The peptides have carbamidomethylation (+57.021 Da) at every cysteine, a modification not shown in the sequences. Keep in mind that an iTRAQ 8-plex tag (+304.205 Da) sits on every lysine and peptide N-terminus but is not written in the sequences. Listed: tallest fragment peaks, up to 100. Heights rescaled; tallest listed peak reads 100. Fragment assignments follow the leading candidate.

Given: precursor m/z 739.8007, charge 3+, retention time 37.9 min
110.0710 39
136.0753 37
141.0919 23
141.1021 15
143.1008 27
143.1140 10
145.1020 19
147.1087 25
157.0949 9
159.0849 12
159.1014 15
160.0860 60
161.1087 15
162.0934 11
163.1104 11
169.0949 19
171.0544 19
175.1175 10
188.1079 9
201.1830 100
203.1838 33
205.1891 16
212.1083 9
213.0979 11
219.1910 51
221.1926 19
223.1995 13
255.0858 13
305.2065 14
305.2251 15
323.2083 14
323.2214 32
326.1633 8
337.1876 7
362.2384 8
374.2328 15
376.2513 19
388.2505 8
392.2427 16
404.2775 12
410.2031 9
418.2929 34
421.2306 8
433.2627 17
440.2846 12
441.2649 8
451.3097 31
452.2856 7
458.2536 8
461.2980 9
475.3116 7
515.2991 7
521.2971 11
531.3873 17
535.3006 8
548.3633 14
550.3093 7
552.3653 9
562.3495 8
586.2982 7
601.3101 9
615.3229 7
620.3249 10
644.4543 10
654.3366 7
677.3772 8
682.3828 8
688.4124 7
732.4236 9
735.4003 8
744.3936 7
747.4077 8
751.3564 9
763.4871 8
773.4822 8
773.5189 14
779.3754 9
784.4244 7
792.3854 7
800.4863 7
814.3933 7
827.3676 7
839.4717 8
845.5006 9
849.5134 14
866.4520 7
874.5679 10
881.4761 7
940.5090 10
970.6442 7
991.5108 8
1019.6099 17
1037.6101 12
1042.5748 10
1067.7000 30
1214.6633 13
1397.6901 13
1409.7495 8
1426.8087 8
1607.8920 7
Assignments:
136.0753: immonium Y
418.2929: b1
451.3097: y1
531.3873: b2
644.4543: b3
773.5189: b4
874.5679: b5
970.6442: y3
1019.6099: b6-H2O
1037.6101: b6
1067.7000: y4
Best hit: LLLETYLPSKK [0.99]
Modified residues: only the fixed ones | Error: -4.9 ppm | Share of listed intensity explained: 15% | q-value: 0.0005 | Species: Mus musculus

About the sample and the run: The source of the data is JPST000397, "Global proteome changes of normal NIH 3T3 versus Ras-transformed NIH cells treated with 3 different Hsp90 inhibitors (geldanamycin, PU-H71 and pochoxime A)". Derived from Mus musculus. Sample details: material: cultured fibroblast cells; time: 24 h treatment; medium: DMEM with 10% fetal bovine serum; mixed in run: normal NIH-3T3 and Ras-transformed NIH-3T3 cells treated with vehicle (DMSO), geldanamycin, PU-H71 or pochoxime A. Cleavage enzyme: trypsin. Analysis was carried out on TripleTOF 5600.